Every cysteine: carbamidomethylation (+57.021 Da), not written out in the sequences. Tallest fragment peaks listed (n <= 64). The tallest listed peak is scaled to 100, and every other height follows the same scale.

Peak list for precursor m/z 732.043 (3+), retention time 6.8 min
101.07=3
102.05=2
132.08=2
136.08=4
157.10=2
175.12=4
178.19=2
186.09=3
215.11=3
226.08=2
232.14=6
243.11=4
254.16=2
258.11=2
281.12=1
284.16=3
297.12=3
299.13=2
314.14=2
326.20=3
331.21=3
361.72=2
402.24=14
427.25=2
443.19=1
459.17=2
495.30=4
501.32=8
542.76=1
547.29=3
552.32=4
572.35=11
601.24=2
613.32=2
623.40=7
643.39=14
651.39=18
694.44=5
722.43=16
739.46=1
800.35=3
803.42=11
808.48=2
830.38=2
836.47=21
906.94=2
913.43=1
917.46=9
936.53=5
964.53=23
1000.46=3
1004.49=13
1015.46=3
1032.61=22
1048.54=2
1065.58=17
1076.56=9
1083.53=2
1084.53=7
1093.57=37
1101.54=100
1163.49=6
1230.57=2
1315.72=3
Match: RPLQGVANQEPSNCAAVAVGR
Confidence: high, 99%
Share of listed intensity explained: 86%
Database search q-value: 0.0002
Residues whose order the peaks leave open: R1-P2, L3-Q4
Annotation: 101.07: Imm-Q, 102.05: Imm-E, 157.10: internal-GV, 175.12: y1, 186.09: internal-QG, 215.11: y2-NH3, 232.14: y2, 243.11: internal-NQ, 254.16: b2, 258.11: internal-QE, 281.12: internal-PSN-H2O, 299.13: internal-PSN, 314.14: internal-ANQ, 326.20: b6²⁺, 331.21: y3, 361.72: b7²⁺, 402.24: y4, 443.19: internal-ANQE, 459.17: internal-PSNC, 495.30: b4, 501.32: y5, 542.76: y11-NH3²⁺, 547.29: b10²⁺, 552.32: b5, 572.35: y6, 601.24: internal-PSNCAA, 623.40: a6, 643.39: y7, 651.39: b6, 694.44: a7, 722.43: b7, 803.42: y8, 808.48: a8, 836.47: b8, 917.46: y9, 936.53: a9, 964.53: b9, 1004.49: y10, 1065.58: a10, 1076.56: b10-NH3, 1083.53: y11-H2O, 1084.53: y11-NH3, 1093.57: b10, 1101.54: y11

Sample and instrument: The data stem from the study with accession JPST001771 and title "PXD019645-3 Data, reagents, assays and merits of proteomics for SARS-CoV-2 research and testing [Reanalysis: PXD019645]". The sample: material: cells. Digestion: trypsin. Mass spectrometer: Orbitrap Fusion Lumos.